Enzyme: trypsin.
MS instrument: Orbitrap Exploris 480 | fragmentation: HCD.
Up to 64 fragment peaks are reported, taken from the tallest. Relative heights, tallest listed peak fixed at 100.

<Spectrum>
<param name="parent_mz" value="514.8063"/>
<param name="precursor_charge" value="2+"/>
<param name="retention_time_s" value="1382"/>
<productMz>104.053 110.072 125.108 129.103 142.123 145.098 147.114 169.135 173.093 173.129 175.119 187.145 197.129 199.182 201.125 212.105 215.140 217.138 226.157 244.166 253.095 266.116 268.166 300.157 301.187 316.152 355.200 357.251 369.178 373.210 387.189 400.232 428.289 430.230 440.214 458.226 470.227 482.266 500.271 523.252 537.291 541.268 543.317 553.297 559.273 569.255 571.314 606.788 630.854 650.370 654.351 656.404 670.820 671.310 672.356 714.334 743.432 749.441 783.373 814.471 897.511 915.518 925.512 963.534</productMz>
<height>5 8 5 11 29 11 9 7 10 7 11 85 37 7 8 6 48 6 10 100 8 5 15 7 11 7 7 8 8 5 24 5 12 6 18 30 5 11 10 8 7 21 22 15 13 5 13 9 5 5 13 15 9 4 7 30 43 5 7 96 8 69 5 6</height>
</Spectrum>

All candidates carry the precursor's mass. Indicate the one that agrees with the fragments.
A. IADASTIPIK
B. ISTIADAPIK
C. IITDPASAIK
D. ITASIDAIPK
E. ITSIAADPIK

D.

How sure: near certain
Peak labels:
y1: 147.114
y2: 244.166
y3: 357.251
y4: 428.289
y5: 543.317
y6: 656.404
y7: 743.432
y8: 814.471
y9: 915.518
b2: 215.140
b4: 373.210
b7: 672.356
y1-H2O: 129.103
y2-H2O: 226.157
y9-H2O: 897.511
b2-H2O: 197.129
b3-H2O: 268.166
b4-H2O: 355.200
b7-H2O: 654.351
a2: 187.145
int TA-CO: 145.098
int TA: 173.093
int SI-CO: 173.129
int SI: 201.125
int IDA: 300.157
int SID: 316.152
int ASID: 387.189